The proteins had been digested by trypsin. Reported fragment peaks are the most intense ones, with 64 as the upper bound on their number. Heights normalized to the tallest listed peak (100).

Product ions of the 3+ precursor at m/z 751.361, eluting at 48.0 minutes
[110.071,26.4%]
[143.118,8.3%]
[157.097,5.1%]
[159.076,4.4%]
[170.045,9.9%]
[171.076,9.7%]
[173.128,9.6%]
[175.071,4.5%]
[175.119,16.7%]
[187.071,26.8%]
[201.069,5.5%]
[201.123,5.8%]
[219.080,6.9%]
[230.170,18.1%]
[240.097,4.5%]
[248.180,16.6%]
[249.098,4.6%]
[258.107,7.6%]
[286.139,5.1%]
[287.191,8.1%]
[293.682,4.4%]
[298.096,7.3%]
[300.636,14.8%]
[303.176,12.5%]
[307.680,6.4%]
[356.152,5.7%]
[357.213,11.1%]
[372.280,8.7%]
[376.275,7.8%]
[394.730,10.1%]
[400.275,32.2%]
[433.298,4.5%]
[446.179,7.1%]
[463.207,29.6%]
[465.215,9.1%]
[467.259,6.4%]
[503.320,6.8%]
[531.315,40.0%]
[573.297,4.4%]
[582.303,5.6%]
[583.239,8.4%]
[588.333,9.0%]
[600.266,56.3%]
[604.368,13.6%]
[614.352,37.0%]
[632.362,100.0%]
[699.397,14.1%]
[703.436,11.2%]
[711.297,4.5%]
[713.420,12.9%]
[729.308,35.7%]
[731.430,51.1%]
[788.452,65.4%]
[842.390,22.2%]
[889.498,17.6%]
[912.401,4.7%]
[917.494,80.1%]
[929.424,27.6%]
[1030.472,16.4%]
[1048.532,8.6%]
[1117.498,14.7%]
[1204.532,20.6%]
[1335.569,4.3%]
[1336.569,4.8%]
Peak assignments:
  632.362 b4
  917.494 b7
  788.452 b6
  600.266 y4
  731.430 b5
  531.315 b3
  614.352 b4-H2O
  729.308 y5
  400.275 b2
  463.207 y3
  929.424 y7
  187.071 internal GE
  110.071 imm H
  842.390 y6
  1204.532 y10
  230.170 cleaved tag
  889.498 a7
  175.119 y1
  1030.472 y8
  300.636 y4 2+
  1117.498 y9
  604.368 a4
  713.420 b5-H2O
  303.176 y2
  703.436 a5
  173.128 internal TV-CO
  465.215 y7 2+
  372.280 a2
  1048.532 b8
  583.239 y4-NH3
  287.191 b1
  298.096 internal HC[Carbamidomethyl]
  446.179 y3-NH3
  219.080 internal MS
  503.320 a3
  201.123 internal TV
  356.152 y5-H2O 2+
  201.069 internal MS-H2O
  157.097 internal VG
  286.139 internal VGE
  1336.569 y11 isotope
  912.401 y7-NH3
  175.071 internal SS
  711.297 y5-H2O
  159.076 internal GE-CO
  1335.569 y11
Top candidate: [TMT6plex]-GLMTVGEMSSTSLEHC[Carbamidomethyl]QR [confident]
PTMs: a TMT 6/10/11-plex tag on the N-terminus and carbamidomethylation on C16; Formula: C88[13C]4H155N26[15N]O32S3; Calculated monoisotopic mass: 2251.0598 Da; Backbone bonds with an ion: 17 of 17; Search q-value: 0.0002; Measured neutral mass: 2251.061 Da